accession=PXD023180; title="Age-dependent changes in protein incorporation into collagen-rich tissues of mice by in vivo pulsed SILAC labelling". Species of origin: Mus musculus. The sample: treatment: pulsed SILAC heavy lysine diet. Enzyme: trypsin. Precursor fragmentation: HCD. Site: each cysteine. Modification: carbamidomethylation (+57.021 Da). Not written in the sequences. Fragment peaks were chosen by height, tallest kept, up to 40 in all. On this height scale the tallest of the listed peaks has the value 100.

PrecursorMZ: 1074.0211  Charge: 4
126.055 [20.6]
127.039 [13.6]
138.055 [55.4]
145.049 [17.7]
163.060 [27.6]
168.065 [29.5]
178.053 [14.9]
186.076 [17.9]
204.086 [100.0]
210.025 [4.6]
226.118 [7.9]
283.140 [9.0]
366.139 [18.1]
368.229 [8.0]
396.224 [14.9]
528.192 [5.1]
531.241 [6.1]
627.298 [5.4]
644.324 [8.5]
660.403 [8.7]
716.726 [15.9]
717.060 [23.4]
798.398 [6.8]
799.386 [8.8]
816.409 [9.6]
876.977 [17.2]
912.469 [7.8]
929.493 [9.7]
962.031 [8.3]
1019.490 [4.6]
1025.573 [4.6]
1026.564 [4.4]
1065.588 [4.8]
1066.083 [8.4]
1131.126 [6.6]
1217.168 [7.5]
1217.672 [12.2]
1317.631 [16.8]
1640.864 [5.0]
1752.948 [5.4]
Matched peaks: no ion series assigned
Hits: none found